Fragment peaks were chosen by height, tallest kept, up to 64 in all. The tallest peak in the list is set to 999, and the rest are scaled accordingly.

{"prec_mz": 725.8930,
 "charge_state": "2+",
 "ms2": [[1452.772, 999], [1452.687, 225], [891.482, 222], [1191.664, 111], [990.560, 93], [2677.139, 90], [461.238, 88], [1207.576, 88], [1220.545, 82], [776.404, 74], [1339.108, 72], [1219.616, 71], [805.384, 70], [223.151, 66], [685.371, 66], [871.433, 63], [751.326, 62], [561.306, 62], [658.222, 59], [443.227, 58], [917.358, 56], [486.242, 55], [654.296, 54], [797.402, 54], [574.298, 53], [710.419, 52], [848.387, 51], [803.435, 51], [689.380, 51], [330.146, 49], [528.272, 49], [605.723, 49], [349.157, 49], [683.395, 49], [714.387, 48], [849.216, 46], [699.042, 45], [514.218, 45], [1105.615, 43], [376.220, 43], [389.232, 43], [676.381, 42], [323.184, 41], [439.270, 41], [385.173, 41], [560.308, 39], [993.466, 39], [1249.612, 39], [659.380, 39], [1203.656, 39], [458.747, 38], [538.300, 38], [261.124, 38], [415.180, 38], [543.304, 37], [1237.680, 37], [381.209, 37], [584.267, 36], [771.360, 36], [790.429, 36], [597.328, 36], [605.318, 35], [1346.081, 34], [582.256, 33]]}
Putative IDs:
1. PYSLVTTLNSDLK - 90%
Formula: C65H107N15O22; Theoretical neutral mass: 1449.7715 Da; Precursor error: -0.0 ppm
Identified fragments: 261.124 is b2, 330.146 is b3-H2O, 443.227 is b4-H2O, 461.238 is b4, 543.304 is y10-H2O^2+, 560.308 is b5, 689.380 is y6, 790.429 is y7, 891.482 is y8, 990.560 is y9

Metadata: This sample is of Homo sapiens origin. The protease used was trypsin. Mass spectrometer: timsTOF Pro. Charge deconvolution was applied to those fragments whose charge was readable.